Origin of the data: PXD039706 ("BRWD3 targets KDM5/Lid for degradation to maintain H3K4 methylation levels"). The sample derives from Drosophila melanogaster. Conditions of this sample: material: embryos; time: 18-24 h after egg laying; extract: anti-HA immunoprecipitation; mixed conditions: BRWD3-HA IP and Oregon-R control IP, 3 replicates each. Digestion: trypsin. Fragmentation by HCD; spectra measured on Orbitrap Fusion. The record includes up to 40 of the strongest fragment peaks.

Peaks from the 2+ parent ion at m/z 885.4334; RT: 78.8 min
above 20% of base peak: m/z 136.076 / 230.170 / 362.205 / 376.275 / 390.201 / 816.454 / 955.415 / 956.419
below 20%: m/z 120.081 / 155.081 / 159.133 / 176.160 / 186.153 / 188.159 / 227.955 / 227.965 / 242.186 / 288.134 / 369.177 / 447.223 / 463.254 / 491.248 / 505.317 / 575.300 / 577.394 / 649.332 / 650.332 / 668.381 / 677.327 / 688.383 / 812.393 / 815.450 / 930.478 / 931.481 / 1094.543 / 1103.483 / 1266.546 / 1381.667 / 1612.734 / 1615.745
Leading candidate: [TMT6plex]-C[Carbamidomethyl]TWYDFYEK[TMT6plex]
Confidence: very strong
Modifications: a TMT 6/10/11-plex tag on the N-terminus, carbamidomethylation on C1 and a TMT 6/10/11-plex tag on K9
Formula: C78[13C]8H118N14[15N]2O22S
Calculated mass: 1768.8536 Da
Precursor error: -0.8 ppm
Bonds covered: 8 of 8
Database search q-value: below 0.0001
Protein match: Dusky-like, isoform A (dyl, Q9VZE0)
Measured neutral mass: 1768.852 Da
Residues the ladder does not order: none
Interpreted peaks: 376.275 is y1; 505.317 is y2; 668.381 is y3; 815.450 is y4; 930.478 is y5; 390.201 is b1; 491.248 is b2; 677.327 is b3; 955.415 is b5; 362.205 is a1; 463.254 is a2; 649.332 is a3; 288.134 is internal-TW; 120.081 is immonium F; 136.076 is immonium Y; 230.170 is tag ion